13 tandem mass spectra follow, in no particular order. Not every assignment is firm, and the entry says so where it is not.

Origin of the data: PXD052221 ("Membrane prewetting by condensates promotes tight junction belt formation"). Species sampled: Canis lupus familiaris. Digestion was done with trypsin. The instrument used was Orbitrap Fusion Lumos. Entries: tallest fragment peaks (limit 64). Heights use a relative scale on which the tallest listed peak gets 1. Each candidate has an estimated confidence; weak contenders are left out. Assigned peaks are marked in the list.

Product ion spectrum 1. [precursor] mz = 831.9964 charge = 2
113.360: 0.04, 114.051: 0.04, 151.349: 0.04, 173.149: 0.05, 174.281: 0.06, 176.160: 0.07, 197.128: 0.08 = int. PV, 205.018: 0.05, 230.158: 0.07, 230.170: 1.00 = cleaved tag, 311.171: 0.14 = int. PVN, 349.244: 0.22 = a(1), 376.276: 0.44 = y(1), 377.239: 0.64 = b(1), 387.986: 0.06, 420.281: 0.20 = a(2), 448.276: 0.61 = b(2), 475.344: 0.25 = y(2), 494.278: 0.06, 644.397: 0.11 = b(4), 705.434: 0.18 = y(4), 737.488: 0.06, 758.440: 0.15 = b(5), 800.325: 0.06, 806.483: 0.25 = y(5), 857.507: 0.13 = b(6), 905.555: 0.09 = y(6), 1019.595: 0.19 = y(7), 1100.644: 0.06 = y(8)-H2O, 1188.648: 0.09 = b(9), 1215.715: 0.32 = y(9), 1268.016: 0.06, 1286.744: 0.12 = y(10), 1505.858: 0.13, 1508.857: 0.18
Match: [TMT6plex]-FAPVNVTTEVK[TMT6plex] (99%)

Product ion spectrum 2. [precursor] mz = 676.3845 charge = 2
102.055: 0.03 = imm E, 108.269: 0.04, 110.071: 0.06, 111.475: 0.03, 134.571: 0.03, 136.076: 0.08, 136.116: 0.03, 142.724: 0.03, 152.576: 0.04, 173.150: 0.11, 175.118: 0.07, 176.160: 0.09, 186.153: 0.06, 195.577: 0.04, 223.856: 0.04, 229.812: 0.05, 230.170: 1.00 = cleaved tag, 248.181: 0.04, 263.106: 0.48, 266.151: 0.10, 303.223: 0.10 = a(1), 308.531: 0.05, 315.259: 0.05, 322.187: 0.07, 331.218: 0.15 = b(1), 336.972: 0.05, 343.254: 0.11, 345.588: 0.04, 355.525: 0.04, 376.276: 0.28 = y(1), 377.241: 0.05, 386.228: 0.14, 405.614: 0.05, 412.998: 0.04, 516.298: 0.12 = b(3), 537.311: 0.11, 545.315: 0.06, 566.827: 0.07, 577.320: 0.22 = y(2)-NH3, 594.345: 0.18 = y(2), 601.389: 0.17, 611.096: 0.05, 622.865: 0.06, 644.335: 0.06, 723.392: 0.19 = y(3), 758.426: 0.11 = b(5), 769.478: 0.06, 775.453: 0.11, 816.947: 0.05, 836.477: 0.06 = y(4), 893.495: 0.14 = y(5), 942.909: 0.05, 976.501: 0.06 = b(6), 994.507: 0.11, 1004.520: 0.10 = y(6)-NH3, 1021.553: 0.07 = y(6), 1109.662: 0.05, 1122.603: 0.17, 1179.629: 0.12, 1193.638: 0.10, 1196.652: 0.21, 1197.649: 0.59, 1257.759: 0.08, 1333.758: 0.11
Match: [TMT6plex]-TQGIEW[Dioxidation]K[TMT6plex] (90%)

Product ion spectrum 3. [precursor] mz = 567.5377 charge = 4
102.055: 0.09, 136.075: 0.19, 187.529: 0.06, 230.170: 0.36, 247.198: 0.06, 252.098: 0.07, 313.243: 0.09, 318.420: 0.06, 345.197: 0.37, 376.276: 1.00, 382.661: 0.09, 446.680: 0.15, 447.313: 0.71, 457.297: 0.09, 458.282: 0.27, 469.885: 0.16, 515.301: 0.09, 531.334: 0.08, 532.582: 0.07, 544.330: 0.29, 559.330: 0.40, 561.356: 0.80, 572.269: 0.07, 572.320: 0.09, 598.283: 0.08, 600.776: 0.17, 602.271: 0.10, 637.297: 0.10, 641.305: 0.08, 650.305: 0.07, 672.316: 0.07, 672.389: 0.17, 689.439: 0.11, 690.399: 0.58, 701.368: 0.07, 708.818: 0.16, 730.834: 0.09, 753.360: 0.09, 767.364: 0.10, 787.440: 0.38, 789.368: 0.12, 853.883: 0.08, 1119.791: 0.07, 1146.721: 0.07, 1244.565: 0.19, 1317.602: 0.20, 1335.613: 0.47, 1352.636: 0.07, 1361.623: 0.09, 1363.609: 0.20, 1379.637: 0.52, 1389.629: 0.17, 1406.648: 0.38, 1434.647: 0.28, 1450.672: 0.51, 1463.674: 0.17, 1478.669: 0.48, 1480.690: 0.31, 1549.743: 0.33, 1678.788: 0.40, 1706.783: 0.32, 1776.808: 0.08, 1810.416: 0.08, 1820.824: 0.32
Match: not identified

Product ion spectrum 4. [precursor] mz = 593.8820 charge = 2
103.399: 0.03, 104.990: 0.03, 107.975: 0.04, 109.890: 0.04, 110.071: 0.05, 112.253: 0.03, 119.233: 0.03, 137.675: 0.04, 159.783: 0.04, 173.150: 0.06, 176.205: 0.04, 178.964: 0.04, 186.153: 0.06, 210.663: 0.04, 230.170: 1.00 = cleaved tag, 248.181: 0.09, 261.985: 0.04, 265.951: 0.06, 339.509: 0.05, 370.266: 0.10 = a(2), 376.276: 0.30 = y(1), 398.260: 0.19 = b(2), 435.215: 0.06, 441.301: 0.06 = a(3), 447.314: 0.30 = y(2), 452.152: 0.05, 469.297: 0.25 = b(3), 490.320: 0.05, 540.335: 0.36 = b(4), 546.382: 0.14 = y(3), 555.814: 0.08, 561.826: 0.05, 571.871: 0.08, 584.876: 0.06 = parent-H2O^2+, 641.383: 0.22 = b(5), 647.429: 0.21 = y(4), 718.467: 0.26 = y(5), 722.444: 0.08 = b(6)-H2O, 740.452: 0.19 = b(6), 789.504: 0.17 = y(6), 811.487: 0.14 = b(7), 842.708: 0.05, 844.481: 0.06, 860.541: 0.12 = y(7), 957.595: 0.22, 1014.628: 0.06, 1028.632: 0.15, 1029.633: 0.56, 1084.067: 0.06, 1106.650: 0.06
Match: [TMT6plex]-PAAATVAK[TMT6plex] (99%)

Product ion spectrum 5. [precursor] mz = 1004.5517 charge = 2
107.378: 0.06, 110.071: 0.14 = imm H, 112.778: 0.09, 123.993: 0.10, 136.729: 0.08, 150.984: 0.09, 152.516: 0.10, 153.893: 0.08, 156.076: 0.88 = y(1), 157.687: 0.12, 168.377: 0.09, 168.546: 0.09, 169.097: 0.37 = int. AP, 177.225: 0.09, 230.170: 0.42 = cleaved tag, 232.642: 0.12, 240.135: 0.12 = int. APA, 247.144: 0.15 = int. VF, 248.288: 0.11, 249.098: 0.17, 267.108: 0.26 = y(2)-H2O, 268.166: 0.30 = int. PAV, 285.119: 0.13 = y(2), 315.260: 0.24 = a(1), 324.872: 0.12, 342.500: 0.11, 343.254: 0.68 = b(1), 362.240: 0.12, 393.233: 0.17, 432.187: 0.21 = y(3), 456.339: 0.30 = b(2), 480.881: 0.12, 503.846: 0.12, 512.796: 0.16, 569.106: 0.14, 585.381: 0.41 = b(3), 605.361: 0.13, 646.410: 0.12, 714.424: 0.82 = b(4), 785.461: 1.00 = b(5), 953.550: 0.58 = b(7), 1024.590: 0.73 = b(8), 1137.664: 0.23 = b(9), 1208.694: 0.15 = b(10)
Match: [TMT6plex]-IIEEAPAAIATPAVFEH (99%)

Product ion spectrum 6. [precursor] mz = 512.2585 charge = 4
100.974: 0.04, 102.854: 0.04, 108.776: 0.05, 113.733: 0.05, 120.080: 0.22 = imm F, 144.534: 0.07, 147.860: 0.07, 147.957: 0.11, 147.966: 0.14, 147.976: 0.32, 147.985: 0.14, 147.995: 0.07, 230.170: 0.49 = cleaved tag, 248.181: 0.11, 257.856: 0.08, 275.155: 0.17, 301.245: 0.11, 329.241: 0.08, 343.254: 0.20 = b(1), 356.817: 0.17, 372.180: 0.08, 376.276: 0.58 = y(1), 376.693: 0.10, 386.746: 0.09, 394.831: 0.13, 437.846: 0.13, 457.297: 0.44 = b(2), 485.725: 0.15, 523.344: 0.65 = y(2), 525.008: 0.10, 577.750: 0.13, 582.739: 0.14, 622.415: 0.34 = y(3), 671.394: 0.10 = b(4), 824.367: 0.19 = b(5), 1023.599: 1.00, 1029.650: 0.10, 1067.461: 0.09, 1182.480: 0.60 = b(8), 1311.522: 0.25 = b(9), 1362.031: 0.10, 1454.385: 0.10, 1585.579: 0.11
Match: [TMT6plex]-INVDDEDNEIVFK[TMT6plex] plus a calcium ion in place of two protons (+37.947 Da), site not determined (90%)

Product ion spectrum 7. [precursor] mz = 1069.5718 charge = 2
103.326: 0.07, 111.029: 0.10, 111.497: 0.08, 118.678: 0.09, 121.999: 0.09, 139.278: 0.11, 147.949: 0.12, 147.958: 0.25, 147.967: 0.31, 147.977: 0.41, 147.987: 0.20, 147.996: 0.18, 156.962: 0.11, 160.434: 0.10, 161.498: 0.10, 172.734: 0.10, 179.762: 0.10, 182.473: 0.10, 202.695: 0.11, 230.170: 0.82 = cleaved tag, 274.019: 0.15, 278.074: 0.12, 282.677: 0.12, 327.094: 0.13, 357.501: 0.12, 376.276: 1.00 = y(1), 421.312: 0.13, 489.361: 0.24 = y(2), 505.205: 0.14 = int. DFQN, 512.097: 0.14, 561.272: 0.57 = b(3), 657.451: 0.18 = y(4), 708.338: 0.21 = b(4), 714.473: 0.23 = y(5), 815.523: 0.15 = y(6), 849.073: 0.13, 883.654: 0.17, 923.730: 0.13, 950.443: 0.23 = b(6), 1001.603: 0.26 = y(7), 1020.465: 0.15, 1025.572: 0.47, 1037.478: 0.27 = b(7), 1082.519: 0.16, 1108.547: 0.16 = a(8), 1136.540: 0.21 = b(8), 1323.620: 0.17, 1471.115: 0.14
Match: [TMT6plex]-SEDFQNSVWTGPAIK[TMT6plex] as its M+1 isotope (99%)

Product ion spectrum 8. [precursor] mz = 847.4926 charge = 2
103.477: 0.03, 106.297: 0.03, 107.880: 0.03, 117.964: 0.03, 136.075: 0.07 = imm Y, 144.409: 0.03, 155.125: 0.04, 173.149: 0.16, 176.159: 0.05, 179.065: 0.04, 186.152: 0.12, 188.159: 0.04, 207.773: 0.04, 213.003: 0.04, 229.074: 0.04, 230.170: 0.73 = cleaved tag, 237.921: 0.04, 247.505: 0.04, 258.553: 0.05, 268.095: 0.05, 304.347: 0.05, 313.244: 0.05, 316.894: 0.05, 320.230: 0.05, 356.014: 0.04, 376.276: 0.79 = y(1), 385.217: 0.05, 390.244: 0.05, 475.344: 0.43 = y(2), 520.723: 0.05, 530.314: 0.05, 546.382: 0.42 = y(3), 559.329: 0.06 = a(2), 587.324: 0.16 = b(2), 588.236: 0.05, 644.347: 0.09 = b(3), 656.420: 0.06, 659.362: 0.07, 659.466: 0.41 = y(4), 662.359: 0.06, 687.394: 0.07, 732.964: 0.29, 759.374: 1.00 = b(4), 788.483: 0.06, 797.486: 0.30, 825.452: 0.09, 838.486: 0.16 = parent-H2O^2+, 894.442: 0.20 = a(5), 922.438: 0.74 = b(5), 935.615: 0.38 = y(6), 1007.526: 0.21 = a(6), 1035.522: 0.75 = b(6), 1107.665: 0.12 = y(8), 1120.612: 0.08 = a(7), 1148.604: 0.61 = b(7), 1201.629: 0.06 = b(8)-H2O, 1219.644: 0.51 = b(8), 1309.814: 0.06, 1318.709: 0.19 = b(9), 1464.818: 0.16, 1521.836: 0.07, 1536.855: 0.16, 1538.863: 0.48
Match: [TMT6plex]-EK[Succinyl]GDYILAVK[TMT6plex] (90%)

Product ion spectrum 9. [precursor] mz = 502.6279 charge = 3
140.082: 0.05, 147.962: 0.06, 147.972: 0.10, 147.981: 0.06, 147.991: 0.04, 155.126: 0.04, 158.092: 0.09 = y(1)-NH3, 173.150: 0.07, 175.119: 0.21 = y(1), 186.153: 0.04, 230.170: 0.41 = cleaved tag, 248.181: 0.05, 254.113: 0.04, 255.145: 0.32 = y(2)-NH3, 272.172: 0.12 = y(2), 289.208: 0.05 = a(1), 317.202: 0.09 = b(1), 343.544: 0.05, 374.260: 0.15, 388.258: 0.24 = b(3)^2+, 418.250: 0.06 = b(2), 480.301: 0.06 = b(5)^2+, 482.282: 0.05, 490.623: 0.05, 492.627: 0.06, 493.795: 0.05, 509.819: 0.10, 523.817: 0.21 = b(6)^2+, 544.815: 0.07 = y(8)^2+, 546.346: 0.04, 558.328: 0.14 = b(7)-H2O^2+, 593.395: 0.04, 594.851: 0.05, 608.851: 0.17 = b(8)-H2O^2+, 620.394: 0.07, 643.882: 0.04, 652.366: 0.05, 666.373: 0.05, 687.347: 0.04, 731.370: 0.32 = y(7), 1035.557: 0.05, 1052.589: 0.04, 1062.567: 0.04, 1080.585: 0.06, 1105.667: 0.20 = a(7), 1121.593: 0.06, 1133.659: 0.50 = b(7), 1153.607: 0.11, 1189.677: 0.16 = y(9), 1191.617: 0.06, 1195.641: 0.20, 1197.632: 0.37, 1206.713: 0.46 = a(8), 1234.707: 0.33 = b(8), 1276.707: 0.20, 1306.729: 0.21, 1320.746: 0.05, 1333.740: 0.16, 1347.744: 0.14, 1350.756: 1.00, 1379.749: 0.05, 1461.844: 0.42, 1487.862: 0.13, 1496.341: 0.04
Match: [TMT6plex]-STK[TMT6plex]PSSSTPR (99%)

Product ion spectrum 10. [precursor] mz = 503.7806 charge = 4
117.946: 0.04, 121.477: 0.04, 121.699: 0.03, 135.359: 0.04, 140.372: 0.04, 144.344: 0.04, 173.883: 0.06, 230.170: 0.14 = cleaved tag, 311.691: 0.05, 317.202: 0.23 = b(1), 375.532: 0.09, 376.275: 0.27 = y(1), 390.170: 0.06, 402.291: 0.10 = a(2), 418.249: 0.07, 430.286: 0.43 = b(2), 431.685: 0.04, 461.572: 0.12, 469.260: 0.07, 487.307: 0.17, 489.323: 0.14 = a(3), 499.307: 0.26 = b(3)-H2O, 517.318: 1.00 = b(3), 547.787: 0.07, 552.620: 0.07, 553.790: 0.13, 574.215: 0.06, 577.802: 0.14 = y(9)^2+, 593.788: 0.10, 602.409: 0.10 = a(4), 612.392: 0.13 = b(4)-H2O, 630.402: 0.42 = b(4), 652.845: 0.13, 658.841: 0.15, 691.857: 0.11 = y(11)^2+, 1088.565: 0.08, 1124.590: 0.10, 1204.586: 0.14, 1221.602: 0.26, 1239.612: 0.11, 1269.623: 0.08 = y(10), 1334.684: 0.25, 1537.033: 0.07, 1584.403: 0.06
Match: [TMT6plex]-SISIIDSPGILSGEK[TMT6plex] with a calcium ion in place of two protons (+37.947 Da) (unlocalised) (90%)

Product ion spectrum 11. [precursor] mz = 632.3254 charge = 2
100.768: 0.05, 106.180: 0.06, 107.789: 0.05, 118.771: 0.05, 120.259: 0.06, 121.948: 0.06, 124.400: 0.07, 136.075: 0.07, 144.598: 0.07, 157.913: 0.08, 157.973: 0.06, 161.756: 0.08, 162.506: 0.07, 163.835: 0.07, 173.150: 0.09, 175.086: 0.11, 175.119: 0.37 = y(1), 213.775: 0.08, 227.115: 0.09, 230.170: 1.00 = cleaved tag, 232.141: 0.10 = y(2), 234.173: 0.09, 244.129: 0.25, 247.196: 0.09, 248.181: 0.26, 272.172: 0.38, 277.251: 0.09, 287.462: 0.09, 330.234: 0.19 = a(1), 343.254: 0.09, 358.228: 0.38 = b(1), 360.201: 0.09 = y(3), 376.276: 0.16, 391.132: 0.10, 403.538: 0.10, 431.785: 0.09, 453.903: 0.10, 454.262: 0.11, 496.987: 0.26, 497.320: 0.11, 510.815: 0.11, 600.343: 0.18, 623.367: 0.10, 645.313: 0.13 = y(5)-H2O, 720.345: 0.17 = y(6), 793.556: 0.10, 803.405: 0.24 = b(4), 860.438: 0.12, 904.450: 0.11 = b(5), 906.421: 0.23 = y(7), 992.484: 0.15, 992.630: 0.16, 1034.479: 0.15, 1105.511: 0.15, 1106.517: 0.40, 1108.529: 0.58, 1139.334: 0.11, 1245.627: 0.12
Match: [TMT6plex]-QWGW[Oxidation]TQGR (70%)

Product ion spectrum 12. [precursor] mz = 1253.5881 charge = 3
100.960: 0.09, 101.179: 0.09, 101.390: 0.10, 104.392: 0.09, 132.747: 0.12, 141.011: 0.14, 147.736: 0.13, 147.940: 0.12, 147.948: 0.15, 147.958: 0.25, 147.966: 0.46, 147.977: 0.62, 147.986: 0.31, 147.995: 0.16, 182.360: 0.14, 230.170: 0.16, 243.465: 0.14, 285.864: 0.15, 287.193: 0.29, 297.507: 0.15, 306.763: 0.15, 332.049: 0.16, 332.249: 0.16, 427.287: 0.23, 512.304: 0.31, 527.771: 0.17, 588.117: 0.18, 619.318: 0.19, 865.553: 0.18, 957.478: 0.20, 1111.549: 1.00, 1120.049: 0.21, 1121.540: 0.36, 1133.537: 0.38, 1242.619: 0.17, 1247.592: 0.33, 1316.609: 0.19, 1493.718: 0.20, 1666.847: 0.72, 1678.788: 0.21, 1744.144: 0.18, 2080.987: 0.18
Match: no confident match

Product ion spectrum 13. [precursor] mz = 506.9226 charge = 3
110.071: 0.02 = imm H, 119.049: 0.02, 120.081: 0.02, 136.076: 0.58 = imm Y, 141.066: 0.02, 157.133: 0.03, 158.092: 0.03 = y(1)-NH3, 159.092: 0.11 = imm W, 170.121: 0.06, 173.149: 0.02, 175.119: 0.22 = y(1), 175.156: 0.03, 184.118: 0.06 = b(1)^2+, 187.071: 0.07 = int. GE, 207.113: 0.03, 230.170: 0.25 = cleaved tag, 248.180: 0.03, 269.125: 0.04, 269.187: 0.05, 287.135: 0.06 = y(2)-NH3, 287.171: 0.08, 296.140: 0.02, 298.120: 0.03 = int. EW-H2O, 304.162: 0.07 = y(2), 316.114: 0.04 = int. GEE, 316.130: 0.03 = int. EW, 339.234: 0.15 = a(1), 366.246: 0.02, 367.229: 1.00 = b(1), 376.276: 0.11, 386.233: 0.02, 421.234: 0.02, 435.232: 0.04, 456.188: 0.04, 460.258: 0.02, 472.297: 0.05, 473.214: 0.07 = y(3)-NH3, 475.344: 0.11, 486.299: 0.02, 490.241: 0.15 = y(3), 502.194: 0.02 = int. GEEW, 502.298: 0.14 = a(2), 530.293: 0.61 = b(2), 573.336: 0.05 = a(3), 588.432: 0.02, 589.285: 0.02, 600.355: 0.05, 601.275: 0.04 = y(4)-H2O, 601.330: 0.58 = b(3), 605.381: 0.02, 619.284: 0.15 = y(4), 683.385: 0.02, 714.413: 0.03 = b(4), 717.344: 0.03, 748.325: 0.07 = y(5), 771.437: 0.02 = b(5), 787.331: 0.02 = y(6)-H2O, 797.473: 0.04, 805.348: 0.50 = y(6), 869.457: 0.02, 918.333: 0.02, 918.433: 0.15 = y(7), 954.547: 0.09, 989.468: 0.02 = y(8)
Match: [TMT6plex]-HYAIGEEWER (99%)